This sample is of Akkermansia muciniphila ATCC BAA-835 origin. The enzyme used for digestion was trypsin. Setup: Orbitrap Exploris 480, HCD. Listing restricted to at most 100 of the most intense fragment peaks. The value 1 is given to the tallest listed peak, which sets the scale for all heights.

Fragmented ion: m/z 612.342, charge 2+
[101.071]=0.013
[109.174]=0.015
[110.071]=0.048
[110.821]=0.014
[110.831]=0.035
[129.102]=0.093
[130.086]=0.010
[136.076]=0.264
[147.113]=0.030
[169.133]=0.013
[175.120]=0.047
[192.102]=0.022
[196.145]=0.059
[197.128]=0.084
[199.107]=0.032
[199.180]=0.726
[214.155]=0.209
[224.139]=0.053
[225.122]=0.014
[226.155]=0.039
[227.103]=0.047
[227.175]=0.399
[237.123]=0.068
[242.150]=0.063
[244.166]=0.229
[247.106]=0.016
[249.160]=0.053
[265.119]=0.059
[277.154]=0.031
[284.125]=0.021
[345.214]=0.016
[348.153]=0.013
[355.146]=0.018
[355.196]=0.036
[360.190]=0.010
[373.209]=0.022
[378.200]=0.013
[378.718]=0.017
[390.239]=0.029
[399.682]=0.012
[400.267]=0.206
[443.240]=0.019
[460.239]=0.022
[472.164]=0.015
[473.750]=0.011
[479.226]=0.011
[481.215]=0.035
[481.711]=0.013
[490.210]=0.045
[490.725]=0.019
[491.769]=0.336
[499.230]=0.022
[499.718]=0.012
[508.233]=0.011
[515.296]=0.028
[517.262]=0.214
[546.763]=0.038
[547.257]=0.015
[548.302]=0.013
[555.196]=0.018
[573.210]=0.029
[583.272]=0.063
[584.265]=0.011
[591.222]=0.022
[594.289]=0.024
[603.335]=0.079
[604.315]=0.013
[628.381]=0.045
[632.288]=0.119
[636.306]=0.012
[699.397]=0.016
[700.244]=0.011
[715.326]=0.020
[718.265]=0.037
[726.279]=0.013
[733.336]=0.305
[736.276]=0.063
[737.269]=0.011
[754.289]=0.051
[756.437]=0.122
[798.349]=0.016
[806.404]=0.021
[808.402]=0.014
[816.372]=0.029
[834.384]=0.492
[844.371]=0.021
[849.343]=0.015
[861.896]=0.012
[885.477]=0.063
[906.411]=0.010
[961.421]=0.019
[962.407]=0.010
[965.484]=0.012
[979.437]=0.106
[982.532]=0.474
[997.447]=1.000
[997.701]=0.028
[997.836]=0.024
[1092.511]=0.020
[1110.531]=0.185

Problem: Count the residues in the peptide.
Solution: Its length is 11 residues.

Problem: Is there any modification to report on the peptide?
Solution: Nope.

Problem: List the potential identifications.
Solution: QLPEGALDPKR (very high, 99%)

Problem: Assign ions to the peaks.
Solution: 101.07 a1; 175.12 y1; 214.16 a2; 224.14 b2-H2O; 225.12 b2-NH3; 242.15 b2; 284.13 PEG internal; 378.72 y7++; 400.27 y3; 443.24 y8++; 491.77 y9++; 508.23 b5-NH3; 515.30 y4; 583.27 PEGALD internal; 603.34 precursor-H2O++; 628.38 y5; 756.44 y7; 806.40 b8-H2O; 885.48 y8; 982.53 y9
Probable second peptide in the scan: ILYTTDGSEPK (2+, m/z 612.31): 147.11 y1; 227.18 b2; 244.17 y2; 373.21 y3; 390.24 b3; 460.24 y4; 517.26 y5; 632.29 y6; 733.34 y7; 834.38 y8; 997.45 y9; 1110.53 y10